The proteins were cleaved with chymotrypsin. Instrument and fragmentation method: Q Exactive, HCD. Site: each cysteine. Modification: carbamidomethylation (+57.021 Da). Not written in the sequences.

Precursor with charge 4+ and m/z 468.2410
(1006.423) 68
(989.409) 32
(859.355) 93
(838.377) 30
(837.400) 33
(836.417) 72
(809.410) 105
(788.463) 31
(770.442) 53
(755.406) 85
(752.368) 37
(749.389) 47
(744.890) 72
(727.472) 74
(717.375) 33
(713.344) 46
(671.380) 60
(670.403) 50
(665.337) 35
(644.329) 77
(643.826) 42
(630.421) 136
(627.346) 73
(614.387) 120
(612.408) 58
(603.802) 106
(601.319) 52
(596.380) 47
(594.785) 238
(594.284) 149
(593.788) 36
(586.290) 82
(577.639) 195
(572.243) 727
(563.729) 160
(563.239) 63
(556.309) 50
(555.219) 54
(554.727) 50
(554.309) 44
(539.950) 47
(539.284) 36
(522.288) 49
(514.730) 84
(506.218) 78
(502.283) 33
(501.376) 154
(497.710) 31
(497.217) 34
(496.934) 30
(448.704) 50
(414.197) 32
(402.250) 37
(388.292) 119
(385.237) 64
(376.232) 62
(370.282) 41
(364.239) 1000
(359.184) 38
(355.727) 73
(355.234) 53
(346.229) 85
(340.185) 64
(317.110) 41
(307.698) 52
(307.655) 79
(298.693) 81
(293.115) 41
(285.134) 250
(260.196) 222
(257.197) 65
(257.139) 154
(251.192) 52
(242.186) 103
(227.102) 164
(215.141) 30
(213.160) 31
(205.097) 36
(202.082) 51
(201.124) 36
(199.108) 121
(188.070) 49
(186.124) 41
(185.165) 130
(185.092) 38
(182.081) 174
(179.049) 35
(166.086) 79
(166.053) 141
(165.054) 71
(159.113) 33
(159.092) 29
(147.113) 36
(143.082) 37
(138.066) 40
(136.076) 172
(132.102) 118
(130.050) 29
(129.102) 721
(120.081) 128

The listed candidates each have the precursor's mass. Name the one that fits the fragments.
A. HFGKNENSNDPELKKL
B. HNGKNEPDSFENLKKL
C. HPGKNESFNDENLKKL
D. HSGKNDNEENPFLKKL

A; HFGKNENSNDPELKKL. Matches (b and y ions) = 15 for A, 6 for B, 5 for C and 7 for D.

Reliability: almost certain
Interpreted peaks:
120.081 Imm-F
132.102 y1
186.124 GK internal
199.108 PE-CO internal
202.082 NS internal
205.097 FG internal
227.102 PE internal
242.186 y2-H2O
251.192 y4²⁺
257.139 a2
257.197 KK internal
260.196 y2
285.134 b2
317.110 SND internal
340.185 PEL internal
355.234 y6-H2O²⁺
355.727 y6-NH3²⁺
364.239 y6²⁺
370.282 y3-H2O
388.292 y3
414.197 b7²⁺
448.704 b8-H2O²⁺
501.376 y4
506.218 b9-NH3²⁺
514.730 b9²⁺
522.288 y9²⁺
563.239 b10-H2O²⁺
563.729 b10-NH3²⁺
572.243 b10²⁺
596.380 PELKK internal
612.408 y5-H2O
630.421 y5
643.826 y11²⁺
713.344 b6
727.472 y6